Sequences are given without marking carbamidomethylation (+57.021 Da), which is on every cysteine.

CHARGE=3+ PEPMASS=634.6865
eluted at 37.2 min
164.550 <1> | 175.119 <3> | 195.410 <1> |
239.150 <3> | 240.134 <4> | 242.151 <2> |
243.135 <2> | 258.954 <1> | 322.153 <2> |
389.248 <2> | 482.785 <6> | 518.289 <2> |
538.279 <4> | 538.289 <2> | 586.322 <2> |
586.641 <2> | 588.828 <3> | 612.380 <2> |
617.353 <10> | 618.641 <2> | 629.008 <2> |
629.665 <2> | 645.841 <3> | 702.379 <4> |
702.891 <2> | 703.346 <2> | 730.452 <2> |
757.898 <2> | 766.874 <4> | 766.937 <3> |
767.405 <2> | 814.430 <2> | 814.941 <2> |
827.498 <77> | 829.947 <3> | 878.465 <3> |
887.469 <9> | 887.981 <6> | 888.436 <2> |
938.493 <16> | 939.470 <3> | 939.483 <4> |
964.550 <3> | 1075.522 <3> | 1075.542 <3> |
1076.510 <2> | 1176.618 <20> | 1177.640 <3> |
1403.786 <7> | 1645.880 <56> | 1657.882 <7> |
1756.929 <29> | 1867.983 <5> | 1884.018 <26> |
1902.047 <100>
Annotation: {"175.119": "y1", "389.248": "y3", "518.289": "y4", "617.353": "y5", "730.452": "y6", "827.498": "y7", "964.550": "y8", "482.785": "y8++", "1176.618": "y10", "588.828": "y10++", "645.841": "y11++", "1403.786": "y12", "702.379": "y12++", "1645.880": "y14", "887.469": "y15++", "612.380": "b5", "938.493": "b8", "1075.542": "b9", "538.279": "b9++", "757.898": "y13-H2O++", "814.430": "y14-H2O++", "814.941": "y14-NH3++", "1756.929": "y15-NH3", "878.465": "y15-H2O++", "239.150": "b2-H2O", "240.134": "b2-NH3", "629.008": "precursor-NH3+++", "1902.047": "precursor"}
Best candidate: KQLEINPDHPIVETLR
Confidence in the match: very high
Mods: none | Precursor mass error: +0.3 ppm | Share of listed intensity explained: 80% | Backbone bonds with an ion: 12 of 15 | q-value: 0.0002 | From protein: Heat shock protein 83 (Hsp83, P02828) | Taxon: Drosophila melanogaster | Measured neutral mass: 1901.038 Da | Order not fixed by the main ion series: L3-E4, P7-D8, T14-L15

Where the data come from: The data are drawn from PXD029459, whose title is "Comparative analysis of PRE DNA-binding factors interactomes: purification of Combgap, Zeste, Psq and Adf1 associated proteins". The specimen is from Drosophila melanogaster. Sample conditions: strain: S2 cells; material: nuclear extract; extract: immunoprecipitation eluate. Proteins were cut into peptides with trypsin. Note that the instrument was Orbitrap Fusion Lumos.